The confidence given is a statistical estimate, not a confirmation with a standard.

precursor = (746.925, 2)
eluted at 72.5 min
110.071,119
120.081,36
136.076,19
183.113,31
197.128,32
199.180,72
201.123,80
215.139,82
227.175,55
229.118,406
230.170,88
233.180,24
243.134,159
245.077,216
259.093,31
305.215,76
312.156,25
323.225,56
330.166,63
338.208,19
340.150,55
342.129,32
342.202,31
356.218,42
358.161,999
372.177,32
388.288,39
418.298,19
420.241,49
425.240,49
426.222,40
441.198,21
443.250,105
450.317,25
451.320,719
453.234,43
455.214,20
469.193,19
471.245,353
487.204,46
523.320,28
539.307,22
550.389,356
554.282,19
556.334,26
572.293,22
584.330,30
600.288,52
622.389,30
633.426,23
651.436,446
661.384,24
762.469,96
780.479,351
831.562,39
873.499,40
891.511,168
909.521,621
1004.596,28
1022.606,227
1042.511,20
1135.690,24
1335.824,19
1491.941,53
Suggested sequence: IDELIEETVK[+304.2071]
ID confidence: 99%
Modifications: a TMTpro tag on K10
Formula: C60[13C]7H114N12[15N]2O23
Calculated monoisotopic mass: 1491.8357 Da
Matched intensity: 84%
Order not fixed by the main ion series: I1-D2
Peaks accounted for:
110.071,119 ?
120.081,36 ?
136.076,19 ?
183.113,31 ?
197.128,32 ?
199.180,72 internal-LI-CO
201.123,80 a(2)
215.139,82 internal-EL-CO
227.175,55 internal-LI
229.118,406 b(2)
230.170,88 ?
233.180,24 ?
243.134,159 internal-EL
245.077,216 internal-DE
259.093,31 internal-EE
305.215,76 tag ion
312.156,25 ?
323.225,56 ?
330.166,63 a(3)
338.208,19 internal-ELI-H2O
340.150,55 b(3)-H2O
342.129,32 ?
342.202,31 ?
356.218,42 internal-ELI
358.161,999 b(3)
372.177,32 internal-IEE
388.288,39 ?
418.298,19 ?
420.241,49 ?
425.240,49 ?
426.222,40 ?
441.198,21 ?
443.250,105 a(4)
450.317,25 ?
451.320,719 y(1)
453.234,43 b(4)-H2O
455.214,20 ?
469.193,19 ?
471.245,353 b(4)
487.204,46 ?
523.320,28 ?
539.307,22 ?
550.389,356 y(2)
554.282,19 ?
556.334,26 a(5)
572.293,22 ?
584.330,30 b(5)
600.288,52 ?
622.389,30 ?
633.426,23 y(3)-H2O
651.436,446 y(3)
661.384,24 ?
762.469,96 y(4)-H2O
780.479,351 y(4)
831.562,39 ?
873.499,40 ?
891.511,168 y(5)-H2O
909.521,621 y(5)
1004.596,28 y(6)-H2O
1022.606,227 y(6)
1042.511,20 ?
1135.690,24 y(7)
1335.824,19 ?
1491.941,53 ?

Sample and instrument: Origin (species): Rattus norvegicus. Recorded for this sample: material: hippocampus; time: young adult (8 weeks old at start); tmt mix: ethanol gavage and water gavage rats; fraction: 6. The peptides come from proteins digested with trypsin. What were the spectra measured on? Q Exactive HF.